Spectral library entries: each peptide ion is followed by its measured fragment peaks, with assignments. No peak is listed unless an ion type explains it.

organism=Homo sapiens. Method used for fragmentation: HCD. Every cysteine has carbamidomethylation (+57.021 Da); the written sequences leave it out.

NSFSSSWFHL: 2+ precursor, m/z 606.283
110.073 50 immonium H
120.082 88 immonium F
159.093 23 immonium W
174.089 56 a2
184.073 10 b2-H2O
202.084 52 b2
207.114 31 internal SF-CO
235.108 12 internal SF
251.153 14 y2-H2O
269.163 100 y2
285.137 23 internal FH
331.143 24 b3-H2O
332.125 16 b3-NH3
349.153 36 b3
416.233 36 y3
602.310 14 y4
689.344 19 y5
776.379 38 y6
863.412 80 y7
1010.482 46 y8
Confidence: almost certain, 99%

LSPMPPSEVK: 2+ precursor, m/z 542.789
129.102 1 y1-H2O
147.113 2 y1
173.128 7 a2
185.092 1 internal SP
201.106 29 internal PM-CO
201.123 5 b2
229.100 19 internal PM
246.181 4 y2
280.165 2 b3-H2O
328.684 24 y6++
394.203 1 y7++
411.186 5 internal PPSE
442.730 15 y8++
462.256 1 y4
486.247 1 y9++
510.255 4 internal PPSEV
559.309 7 y5
638.350 5 y6-H2O
639.280 1 internal PMPPSE
656.360 100 y6
787.400 7 y7
884.453 13 y8
971.486 1 y9
Confidence: almost certain, 99%